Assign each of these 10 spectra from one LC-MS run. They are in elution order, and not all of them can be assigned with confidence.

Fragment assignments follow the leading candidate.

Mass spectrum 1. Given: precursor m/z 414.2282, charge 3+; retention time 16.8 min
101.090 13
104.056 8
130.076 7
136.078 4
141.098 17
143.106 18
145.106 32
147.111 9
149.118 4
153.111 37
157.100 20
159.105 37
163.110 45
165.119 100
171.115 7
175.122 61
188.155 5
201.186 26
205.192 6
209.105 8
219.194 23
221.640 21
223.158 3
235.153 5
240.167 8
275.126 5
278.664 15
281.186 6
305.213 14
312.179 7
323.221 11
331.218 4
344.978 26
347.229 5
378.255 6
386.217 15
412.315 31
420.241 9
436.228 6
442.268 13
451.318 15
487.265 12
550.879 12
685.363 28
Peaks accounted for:
y_1: 175.12
b_1²⁺: 221.64
b_2²⁺: 278.66
whole tag: 305.21
y_3: 386.22
b_1: 442.27
y_4: 487.27
y_6: 685.36
Match: [+304.2054]-HNPTTPNR
P(correct): 55%
Other candidates: something unlisted (confidence 45%)

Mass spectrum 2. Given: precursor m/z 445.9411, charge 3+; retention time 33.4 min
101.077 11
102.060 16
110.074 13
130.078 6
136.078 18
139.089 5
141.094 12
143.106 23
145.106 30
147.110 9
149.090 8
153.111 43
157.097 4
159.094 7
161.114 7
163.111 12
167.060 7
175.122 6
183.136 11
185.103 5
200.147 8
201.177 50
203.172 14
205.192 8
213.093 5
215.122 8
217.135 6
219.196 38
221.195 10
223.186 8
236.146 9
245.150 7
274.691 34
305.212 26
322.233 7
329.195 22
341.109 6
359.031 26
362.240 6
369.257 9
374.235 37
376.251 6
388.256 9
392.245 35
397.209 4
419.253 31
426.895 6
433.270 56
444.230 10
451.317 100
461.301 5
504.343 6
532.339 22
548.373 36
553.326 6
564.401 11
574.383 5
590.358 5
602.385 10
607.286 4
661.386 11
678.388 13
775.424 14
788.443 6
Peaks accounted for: none made
Match: none found

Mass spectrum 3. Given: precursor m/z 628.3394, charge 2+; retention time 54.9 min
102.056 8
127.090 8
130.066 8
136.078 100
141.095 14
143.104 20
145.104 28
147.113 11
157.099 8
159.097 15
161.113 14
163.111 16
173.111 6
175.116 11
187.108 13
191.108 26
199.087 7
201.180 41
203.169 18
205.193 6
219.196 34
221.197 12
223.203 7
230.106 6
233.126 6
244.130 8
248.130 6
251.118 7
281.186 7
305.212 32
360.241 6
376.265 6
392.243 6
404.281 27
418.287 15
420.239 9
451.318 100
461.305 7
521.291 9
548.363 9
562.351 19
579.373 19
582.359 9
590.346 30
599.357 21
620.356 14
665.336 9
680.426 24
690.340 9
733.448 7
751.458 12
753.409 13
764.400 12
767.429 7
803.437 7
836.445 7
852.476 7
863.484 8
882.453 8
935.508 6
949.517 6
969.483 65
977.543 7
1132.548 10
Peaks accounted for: none made
Match: unidentified
Some peaks fit a peptide that may have been co-isolated: [+304.2054]-VGEYTDYATQK[+304.2054] (3+, m/z 628.34): y_1 451.32, b_2 461.31, y_2 579.37, b_3 590.35, y_3 680.43, y_4 751.46, b_4 753.41, b_6 969.48, b_7 1132.55

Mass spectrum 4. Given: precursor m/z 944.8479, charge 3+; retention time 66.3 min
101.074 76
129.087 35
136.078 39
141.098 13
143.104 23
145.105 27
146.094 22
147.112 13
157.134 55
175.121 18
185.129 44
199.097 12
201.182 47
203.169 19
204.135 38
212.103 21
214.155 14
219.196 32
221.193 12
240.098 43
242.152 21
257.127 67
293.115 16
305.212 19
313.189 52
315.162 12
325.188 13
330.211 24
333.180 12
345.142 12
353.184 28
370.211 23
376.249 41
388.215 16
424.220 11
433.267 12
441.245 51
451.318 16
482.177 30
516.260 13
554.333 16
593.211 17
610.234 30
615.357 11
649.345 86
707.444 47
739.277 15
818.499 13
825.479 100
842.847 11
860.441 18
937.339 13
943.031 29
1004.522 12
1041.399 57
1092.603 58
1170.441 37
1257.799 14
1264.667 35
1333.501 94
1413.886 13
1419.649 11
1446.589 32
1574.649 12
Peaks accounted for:
y_1: 175.12
whole tag: 305.21
y_6: 615.36
y_8: 825.48
b_14²⁺: 1004.52
y_9: 1257.80
Match: [+304.2054]-GGTDPNISDEDGIK[+304.2054]PLQVAAAR
P(correct): 50%
Other candidates: something unlisted (confidence 50%)

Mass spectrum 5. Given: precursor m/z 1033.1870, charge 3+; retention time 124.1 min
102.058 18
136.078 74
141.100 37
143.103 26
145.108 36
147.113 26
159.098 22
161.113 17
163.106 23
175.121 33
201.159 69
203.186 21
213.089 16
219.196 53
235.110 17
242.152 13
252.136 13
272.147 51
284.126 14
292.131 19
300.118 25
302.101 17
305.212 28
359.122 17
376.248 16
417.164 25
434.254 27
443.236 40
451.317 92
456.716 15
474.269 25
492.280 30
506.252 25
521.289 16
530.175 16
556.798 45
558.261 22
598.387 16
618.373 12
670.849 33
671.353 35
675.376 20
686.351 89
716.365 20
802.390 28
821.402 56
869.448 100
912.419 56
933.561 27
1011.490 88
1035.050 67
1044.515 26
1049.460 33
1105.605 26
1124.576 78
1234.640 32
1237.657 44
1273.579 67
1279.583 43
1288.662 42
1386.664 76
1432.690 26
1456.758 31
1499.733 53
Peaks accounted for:
immonium Y: 136.08
y_1: 175.12
whole tag: 305.21
b_1: 434.25
y_4: 474.27
y_6: 686.35
b_5: 912.42
b_6: 1011.49
y_9: 1049.46
b_7: 1124.58
b_8: 1237.66
Match: [+304.2054]-EEGYEVILINSNPATIM[+15.9949]TDPDLADR picked at isotope +1
P(correct): 90%
Other candidates: none in contention
Calculated mass: 3095.5276 Da

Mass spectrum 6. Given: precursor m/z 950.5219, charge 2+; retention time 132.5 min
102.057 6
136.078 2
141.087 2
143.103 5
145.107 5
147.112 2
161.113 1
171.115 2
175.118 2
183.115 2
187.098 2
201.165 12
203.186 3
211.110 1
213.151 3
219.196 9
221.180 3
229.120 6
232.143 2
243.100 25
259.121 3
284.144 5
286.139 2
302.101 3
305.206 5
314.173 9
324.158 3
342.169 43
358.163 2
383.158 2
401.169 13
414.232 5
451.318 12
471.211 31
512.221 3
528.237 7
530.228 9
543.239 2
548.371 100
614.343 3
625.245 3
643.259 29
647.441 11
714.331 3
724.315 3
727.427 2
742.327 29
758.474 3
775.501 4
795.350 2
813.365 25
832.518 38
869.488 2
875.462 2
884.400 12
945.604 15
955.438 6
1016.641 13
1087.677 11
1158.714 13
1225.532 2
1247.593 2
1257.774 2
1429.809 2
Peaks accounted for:
internal EV-H2O: 211.11
internal EV: 229.12
b_2: 243.10
internal VEG: 286.14
internal EGD: 302.10
a_3: 314.17
b_3-H2O: 324.16
b_3: 342.17
internal EVE: 358.16
internal VEGD: 401.17
y_1: 451.32
b_4: 471.21
b_5: 528.24
y_2: 548.37
b_6-H2O: 625.25
b_6: 643.26
y_3: 647.44
a_7: 714.33
b_7-H2O: 724.32
b_7: 742.33
y_4-NH3: 758.47
y_4: 775.50
b_8-H2O: 795.35
b_8: 813.37
y_5: 832.52
b_9: 884.40
y_6: 945.60
b_10: 955.44
y_7: 1016.64
y_8: 1087.68
y_9: 1158.71
y_10: 1257.77
Match: [+42.0106]-AEVEGDVAAAIGQVPK[+304.2054]
P(correct): 99%
Other candidates: none in contention
Calculated mass: 1899.0256 Da; Error: +1.9 ppm; From protein: Putative ribosomal protein S19/S15 (Lalb_Chr16g0387631, A0A6A4P7G3)

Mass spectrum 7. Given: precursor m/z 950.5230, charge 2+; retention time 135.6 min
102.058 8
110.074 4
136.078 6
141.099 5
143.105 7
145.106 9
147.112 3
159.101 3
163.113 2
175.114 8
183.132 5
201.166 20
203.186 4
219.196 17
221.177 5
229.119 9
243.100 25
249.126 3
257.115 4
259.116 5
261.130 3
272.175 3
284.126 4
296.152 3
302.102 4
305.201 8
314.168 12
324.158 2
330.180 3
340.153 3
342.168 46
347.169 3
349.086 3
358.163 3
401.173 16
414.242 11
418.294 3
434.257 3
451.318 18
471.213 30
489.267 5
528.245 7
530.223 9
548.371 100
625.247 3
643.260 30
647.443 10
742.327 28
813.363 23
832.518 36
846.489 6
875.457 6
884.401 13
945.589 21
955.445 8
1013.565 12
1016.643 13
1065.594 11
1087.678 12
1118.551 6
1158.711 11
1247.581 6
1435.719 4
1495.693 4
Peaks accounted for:
internal EV: 229.12
b_2: 243.10
internal EGD: 302.10
a_3: 314.17
b_3-H2O: 324.16
internal EVE-H2O: 340.15
b_3: 342.17
internal EVE: 358.16
y_1: 451.32
b_4: 471.21
y_2: 548.37
b_6-H2O: 625.25
b_6: 643.26
y_3: 647.44
b_7: 742.33
b_8: 813.36
y_5: 832.52
b_9: 884.40
b_10: 955.45
y_7: 1016.64
y_8: 1087.68
y_9: 1158.71
Match: [+42.0106]-AEVEGDVAAAIGQVPK[+304.2054]
P(correct): 99%
Other candidates: none in contention
Calculated mass: 1899.0256 Da; Error: +3.1 ppm; From protein: Putative ribosomal protein S19/S15 (Lalb_Chr16g0387631, A0A6A4P7G3)

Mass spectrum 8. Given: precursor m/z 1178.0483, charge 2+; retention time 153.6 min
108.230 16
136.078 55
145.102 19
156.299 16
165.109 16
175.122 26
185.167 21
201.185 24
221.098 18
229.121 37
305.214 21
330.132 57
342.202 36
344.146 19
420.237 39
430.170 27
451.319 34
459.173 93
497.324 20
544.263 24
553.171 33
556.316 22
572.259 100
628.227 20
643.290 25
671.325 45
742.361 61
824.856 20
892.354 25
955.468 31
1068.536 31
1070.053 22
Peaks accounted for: none made
Match: unassigned

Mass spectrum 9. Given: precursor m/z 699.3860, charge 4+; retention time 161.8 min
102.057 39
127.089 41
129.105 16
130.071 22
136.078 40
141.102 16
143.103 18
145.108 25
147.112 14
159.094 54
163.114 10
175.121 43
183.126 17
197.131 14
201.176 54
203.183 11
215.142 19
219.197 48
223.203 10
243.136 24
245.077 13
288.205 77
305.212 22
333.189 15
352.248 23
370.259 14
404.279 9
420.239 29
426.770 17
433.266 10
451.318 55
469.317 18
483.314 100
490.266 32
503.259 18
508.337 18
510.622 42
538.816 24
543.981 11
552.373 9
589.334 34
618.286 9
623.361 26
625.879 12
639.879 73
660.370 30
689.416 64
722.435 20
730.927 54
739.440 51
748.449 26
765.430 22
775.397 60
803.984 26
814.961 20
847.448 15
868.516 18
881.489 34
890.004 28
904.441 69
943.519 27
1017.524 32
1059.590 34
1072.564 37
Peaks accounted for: none made
Match: none found

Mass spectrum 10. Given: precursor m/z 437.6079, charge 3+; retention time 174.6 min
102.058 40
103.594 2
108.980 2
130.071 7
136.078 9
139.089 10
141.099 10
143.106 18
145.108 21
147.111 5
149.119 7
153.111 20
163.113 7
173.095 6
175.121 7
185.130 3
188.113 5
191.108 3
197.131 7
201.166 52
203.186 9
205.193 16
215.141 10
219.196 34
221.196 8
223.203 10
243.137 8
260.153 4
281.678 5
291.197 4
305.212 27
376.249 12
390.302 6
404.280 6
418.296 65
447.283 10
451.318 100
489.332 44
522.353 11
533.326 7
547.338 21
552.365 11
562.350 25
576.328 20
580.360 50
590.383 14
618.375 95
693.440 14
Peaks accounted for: none made
Match: unassigned

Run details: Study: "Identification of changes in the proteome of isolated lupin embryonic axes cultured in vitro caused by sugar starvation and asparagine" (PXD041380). The study covers Lupinus albus and Lupinus mutabilis. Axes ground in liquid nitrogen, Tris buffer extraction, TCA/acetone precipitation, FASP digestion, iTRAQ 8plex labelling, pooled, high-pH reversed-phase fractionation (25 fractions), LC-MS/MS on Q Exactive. Sample conditions: material: embryonic axes; time: 96 h in vitro culture; medium: Heller medium. Digested with trypsin. MS used: Q Exactive.